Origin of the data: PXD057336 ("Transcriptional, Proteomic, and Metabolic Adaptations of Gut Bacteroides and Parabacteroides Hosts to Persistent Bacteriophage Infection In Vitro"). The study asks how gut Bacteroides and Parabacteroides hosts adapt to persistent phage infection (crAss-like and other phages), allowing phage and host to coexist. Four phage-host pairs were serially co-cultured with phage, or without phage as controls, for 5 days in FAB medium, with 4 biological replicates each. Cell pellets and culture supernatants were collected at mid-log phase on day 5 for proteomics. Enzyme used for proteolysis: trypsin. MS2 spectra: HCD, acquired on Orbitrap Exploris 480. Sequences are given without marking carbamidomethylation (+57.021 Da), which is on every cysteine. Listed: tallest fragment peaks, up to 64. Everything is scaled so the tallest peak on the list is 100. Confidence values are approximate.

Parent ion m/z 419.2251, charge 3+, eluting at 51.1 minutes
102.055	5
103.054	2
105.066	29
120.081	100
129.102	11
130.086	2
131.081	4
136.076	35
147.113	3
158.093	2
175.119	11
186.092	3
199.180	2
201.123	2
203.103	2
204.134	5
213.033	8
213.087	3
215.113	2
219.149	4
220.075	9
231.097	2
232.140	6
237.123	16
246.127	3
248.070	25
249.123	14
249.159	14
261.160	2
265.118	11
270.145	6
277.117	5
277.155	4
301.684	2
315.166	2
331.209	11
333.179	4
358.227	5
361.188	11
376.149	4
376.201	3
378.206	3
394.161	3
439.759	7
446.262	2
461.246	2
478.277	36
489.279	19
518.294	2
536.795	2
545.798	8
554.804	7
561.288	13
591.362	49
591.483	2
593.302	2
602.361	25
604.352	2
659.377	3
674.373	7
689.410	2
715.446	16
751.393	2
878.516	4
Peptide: FETYIIKGER, probability 0.90
Elemental formula: C58H90N14O17 | Backbone bonds with an ion: 8 of 9 | Residues whose order the peaks leave open: G8-E9
Peak identities: {"imm. E": 102.055, "imm. F": 120.081, "imm. Y": 136.076, "y1-NH3": 158.093, "y1": 175.119, "internal-ET-CO": 203.103, "internal-ET-H2O": 213.087, "internal-ET": 231.097, "internal-TY-CO": 237.123, "a2": 249.123, "internal-YI-CO": 249.159, "internal-TY": 265.118, "b2": 277.117, "internal-YI": 277.155, "y5^2": 301.684, "internal-KGE": 315.166, "y6^2": 358.227, "y3": 361.188, "internal-ETY-H2O": 376.149, "internal-TYI": 378.206, "internal-ETY": 394.161, "y7^2": 439.759, "y4": 489.279, "y9-H2O^2": 545.798, "y9^2": 554.804, "y5": 602.361, "y6": 715.446, "y7": 878.516}
Likely also present: SCLFVGR [z=2] - y2 232.140, b2 248.070, y3 331.209, y4 478.277, y5 591.362, y6 751.393